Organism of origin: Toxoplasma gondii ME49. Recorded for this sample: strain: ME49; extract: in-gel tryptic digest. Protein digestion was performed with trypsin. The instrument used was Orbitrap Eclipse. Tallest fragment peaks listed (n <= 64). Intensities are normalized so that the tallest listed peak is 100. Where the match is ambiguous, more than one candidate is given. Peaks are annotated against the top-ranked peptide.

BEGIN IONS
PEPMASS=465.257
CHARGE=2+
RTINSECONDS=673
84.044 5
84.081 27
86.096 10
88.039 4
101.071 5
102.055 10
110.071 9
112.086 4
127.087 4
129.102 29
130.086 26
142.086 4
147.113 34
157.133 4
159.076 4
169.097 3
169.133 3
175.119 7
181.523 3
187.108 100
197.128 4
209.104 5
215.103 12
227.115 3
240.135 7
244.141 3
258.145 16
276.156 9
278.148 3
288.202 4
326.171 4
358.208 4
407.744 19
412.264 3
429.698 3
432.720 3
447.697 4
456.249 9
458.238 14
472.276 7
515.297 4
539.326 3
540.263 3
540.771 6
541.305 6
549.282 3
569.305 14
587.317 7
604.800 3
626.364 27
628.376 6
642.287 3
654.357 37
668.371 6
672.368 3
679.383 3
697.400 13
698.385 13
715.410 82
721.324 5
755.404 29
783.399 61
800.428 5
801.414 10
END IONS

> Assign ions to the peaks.
187.108: a2, 715.410: y6, 783.399: b7, 654.357: b6, 147.113: y1, 129.102: y1-18, 755.404: a7, 84.081: imm. K-17, 626.364: a6, 130.086: y1-17, 407.744: y7^2, 258.145: y2-18, 458.238: b4, 698.385: y6-17, 697.400: y6-18, 215.103: b2, 102.055: imm. E, 456.249: parent-18^2, 276.156: y2, 472.276: y4, 628.376: y5, 84.044: imm. E-18, 326.171: int(PVE), 358.208: y6^2, 197.128: int(PV), 88.039: a1, 112.086: imm. R-17, 244.141: int(SR), 278.148: b5^2, 169.133: int(PV-28)

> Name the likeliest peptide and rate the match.
DVSRPVEK
Chance of being right: 0.99

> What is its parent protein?
Sin3-associated polypeptide SAP18 (SAP18, S8F3I3), residues 782 to 789.

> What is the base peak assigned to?
The identity of the m/z 187.108 peak is a2: the first 2 residues (DV), charge 1+, minus CO.